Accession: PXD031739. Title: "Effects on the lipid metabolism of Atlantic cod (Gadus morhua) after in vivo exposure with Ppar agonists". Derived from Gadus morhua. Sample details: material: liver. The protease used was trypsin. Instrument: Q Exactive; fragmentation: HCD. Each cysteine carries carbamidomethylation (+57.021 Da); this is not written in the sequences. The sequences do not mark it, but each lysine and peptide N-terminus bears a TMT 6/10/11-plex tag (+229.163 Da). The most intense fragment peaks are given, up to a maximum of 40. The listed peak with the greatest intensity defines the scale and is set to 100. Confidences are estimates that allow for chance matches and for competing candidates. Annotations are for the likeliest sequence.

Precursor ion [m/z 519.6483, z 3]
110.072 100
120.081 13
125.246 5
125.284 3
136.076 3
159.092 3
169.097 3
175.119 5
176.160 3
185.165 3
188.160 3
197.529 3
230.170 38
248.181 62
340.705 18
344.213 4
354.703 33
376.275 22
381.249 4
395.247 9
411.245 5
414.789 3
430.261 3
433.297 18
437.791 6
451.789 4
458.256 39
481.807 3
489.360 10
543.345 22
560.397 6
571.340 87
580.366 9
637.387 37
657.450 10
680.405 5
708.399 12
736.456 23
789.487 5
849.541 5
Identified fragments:
376.28  y(1) +K
433.30  y(2) +G
580.37  y(3) +F
637.39  y(4) +G
736.46  y(5) +V
849.54  y(6) +L
344.21  b(1) +N
458.26  b(2) +N
571.34  b(3) +L
708.40  b(4) +H
354.70  b(4)(2+)
411.25  b(5)(2+) +L
430.26  a(2)
543.35  a(3)
680.41  a(4)
110.07  imm(H)
120.08  imm(F)
230.17  whole tag
Rank 1: NNLHLVGFGK, probability 99%
Modified residues: only the fixed ones | Molecular formula: C66[13C]8H119N17[15N]2O17 | Theoretical neutral mass: 1555.9240 Da | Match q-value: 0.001 | Species: Gadus morhua | Residues whose order the peaks leave open: none